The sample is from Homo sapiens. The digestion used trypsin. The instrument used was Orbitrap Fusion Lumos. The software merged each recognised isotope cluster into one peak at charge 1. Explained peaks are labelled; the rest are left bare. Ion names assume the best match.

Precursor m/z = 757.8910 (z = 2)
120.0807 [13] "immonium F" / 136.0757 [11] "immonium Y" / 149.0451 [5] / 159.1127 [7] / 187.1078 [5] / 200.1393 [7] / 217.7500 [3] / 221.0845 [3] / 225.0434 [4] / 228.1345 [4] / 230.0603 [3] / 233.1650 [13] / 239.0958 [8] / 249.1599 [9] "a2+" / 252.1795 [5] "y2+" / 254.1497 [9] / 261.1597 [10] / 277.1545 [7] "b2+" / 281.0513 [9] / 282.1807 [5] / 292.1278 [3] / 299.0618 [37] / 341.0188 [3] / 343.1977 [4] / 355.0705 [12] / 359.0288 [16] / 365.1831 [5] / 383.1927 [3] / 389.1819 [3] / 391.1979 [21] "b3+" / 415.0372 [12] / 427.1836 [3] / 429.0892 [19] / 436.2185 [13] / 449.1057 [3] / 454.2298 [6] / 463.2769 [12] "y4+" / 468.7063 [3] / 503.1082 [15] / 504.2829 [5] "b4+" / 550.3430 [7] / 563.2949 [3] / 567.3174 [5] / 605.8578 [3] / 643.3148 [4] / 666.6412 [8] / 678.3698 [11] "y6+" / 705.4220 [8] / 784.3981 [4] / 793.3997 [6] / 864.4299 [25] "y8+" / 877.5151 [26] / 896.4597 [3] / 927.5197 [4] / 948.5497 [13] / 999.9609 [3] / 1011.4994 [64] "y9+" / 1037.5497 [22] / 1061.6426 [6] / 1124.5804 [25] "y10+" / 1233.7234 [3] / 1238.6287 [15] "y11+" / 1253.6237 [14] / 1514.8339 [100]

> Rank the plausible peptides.
YLNIFGESQPNPK(+8.01)
Conf.: 0.99
Other candidates: none in contention

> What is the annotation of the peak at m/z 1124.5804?
Peak at m/z 1124.5804, assigned y10+: the last 10 residues (IFGESQPNPK), charge 1+.